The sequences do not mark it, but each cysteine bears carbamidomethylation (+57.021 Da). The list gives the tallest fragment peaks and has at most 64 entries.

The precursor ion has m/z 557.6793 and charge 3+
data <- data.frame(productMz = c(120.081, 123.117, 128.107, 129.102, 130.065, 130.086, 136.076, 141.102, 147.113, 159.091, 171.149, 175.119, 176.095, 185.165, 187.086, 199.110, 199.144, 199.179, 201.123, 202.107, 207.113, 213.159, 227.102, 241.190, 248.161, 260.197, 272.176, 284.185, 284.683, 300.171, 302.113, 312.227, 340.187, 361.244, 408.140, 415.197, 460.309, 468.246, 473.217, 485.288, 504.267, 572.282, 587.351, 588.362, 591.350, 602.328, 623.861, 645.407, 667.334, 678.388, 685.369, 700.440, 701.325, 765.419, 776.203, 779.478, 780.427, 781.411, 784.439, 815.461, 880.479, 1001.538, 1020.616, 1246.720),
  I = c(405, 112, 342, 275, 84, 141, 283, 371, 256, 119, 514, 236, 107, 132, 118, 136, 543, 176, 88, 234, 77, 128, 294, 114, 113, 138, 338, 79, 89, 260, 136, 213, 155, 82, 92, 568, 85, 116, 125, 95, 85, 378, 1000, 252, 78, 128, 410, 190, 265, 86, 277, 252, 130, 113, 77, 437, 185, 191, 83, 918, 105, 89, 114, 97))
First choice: VVLLPELQPHLTLAK (high)
PTMs: none
Molecular formula: C79H135N19O20
Error: +1.8 ppm
Share of listed intensity explained: 24%
Bonds covered: 6 of 14
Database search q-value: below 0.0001
Protein match: Leukocyte receptor cluster member 9 (Leng9, Q8BTN6)
Location: 422-436
Organism: Mus musculus
Measured neutral mass: 1670.016 Da
Stretches of unproven order: P5-E6, L7-Q8, P9-A14
Fragment matches: 199.14: b(2)+, 171.15: a(2)+, 779.48: y(7)+, 623.86: y(11)++, 129.10: y(1)-H2O+, 147.11: y(1)+, 312.23: b(3)+, 340.19: int. LPE, 130.09: y(1)-NH3+, 468.25: int. PELQ, 1020.62: y(9)+, 1246.72: y(11)+, 201.12: y(2)-NH3+

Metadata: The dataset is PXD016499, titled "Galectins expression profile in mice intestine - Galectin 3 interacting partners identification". Species sampled: Mus musculus. The sample: strain: C57BL/6; material: jejunum enterocytes. Enzyme: trypsin. Which fragmentation method? HCD.